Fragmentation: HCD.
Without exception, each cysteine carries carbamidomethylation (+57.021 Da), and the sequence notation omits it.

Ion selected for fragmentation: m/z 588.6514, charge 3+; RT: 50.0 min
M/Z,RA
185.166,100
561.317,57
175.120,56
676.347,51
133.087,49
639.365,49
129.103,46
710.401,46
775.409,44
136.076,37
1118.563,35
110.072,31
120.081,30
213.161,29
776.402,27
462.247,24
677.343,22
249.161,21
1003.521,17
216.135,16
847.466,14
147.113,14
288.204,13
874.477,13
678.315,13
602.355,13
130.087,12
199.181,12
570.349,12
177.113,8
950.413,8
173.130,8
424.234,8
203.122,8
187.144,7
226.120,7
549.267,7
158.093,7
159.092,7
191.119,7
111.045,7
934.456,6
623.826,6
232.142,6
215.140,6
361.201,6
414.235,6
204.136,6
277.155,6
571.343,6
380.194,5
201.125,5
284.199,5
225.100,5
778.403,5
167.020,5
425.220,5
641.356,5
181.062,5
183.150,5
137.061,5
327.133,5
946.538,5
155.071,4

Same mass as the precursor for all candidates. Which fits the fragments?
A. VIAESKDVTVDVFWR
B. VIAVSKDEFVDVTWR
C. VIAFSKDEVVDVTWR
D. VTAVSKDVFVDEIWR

Best fit: C
The matched b and y ions number 6 for A, 9 for B, 13 for C and 3 for D.

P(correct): 99%
Fragment assignments: 175.120: y(1), 361.201: y(2), 462.247: y(3), 561.317: y(4), 676.347: y(5), 775.409: y(6), 874.477: y(7), 1003.521: y(8), 1118.563: y(9), 623.826: y(10)(2+), 776.402: y(13)(2+), 213.161: b(2), 284.199: b(3), 158.093: y(1)-NH3, 185.166: a(2), 173.130: int(VT-CO), 201.125: int(VT), 216.135: int(SK), 120.081: F immonium, 159.092: W immonium